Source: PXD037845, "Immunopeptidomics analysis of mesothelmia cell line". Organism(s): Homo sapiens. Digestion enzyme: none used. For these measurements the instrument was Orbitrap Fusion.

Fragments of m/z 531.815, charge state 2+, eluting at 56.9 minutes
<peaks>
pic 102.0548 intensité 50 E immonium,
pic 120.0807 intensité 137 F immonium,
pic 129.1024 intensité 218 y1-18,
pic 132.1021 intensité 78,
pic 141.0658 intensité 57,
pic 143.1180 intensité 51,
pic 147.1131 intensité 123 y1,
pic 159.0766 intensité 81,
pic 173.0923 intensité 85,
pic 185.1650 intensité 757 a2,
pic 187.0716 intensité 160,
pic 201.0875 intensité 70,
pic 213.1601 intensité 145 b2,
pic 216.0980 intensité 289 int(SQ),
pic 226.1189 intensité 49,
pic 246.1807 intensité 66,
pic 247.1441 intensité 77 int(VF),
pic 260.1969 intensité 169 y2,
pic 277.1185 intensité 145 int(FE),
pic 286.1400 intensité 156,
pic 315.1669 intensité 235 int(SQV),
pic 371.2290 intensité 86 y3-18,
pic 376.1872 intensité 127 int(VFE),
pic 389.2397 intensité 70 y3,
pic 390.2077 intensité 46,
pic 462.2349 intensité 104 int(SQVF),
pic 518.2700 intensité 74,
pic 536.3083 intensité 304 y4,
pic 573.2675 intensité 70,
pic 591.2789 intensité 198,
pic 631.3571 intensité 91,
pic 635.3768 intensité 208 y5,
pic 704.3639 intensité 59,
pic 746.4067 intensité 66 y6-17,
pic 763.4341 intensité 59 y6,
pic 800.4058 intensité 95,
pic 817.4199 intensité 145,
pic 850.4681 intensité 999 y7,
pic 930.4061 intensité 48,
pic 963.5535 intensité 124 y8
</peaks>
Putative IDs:
1) VISQVFEIK 99%
Explained intensity: 73%
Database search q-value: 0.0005
Protein's organism: Homo sapiens
Measured neutral mass: 1061.615 Da